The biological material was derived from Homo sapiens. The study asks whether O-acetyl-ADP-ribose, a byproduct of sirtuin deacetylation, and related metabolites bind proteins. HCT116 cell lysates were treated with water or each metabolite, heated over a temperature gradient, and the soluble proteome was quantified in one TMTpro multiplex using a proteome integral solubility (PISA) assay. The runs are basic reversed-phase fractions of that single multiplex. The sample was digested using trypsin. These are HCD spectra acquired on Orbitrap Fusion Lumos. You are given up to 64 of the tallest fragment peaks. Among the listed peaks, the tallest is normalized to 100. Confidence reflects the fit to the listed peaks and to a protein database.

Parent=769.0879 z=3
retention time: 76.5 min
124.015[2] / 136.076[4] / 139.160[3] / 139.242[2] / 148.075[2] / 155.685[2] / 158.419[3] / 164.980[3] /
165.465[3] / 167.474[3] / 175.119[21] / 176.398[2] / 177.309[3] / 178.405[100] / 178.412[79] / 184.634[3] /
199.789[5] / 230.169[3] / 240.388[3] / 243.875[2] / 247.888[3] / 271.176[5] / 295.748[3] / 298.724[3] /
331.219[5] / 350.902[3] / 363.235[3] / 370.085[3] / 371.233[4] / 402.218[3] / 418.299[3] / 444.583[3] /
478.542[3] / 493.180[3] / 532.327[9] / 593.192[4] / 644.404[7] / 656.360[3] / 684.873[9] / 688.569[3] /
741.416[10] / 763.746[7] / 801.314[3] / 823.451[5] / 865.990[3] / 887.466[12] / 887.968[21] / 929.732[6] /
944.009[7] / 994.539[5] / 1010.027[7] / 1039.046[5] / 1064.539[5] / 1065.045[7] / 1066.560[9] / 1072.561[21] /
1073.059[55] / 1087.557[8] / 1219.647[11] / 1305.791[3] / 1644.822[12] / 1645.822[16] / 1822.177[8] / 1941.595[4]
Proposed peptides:
- (tmtpro)-LSRPPAC(cam)PQGLYELMLR - 99%
Elemental formula: C96[13C]7H170N26[15N]2O27S2 | Monoisotopic mass: 2304.2407 Da | Mass error: +0.5 ppm | Intensity explained: 29% | From protein: Epithelial discoidin domain-containing receptor 1 (DDR1, Q08345) | Observed mass: 2304.242 Da | Residues the ladder does not order: S2-R3, P4-C7, P8-Q9, Y12-E13, M15-L16
Matched peaks: 887.968 b13++ M+1 | 175.119 y1 | 1645.822 y14 M+1 | 1644.822 y14 | 887.466 b13++ | 1219.647 y10 | 741.416 b11++ | 684.873 b10++ | 532.327 y4 | 944.009 b14++ | 644.404 b3-NH3 | 271.176 y2-NH3 | 994.539 y8 | 331.219 b3++ | 371.233 b4-NH3++ | 136.076 Y immonium | 656.360 b9++ | 418.299 b1 | 402.218 y3-NH3